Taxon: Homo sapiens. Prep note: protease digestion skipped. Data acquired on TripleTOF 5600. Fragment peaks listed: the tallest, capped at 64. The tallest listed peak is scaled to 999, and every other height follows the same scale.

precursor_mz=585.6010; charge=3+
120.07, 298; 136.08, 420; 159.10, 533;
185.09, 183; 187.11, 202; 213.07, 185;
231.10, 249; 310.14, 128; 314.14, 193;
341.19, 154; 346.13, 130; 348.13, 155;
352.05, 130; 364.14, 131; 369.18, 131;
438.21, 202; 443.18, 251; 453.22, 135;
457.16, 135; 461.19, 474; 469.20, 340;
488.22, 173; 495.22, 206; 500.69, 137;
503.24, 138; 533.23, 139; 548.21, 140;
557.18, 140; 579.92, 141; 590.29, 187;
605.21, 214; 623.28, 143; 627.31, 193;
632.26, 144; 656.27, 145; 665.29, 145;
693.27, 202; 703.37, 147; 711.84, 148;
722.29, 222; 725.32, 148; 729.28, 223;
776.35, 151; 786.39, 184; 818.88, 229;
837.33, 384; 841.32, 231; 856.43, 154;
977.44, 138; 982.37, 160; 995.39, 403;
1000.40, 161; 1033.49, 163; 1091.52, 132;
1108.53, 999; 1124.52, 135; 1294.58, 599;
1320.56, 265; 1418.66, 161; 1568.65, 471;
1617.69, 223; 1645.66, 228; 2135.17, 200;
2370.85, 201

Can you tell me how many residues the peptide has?
The peptide has 15 residues.

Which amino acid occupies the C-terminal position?
That is threonine (T).

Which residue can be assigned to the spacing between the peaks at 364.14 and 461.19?
The separation is 97.05, consistent with proline (P) at residue mass 97.05.

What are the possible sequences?
1. SVWDYAHQHGIPDET | secure

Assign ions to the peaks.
{"y1": 120.07, "imm. Y": 136.08, "b2": 187.11, "y2-H2O": 231.10, "y3-H2O": 346.13, "y3": 364.14, "y4-H2O": 443.18, "y4": 461.19, "b4": 488.22, "precursor-NH3³⁺": 579.92, "b6": 722.29, "y13-NH3²⁺": 776.35, "y9": 1033.49, "b9": 1124.52, "b11": 1294.58, "y13": 1568.65, "b14-H2O": 1617.69}

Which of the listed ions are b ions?
b2, b4, b6, b9 and b11.

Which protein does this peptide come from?
Cathepsin Z (CTSZ, Q9UBR2), residues 139 to 153.

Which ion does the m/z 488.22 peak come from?
The peak at m/z 488.22 is b4: the first 4 residues (SVWD), charge 1+.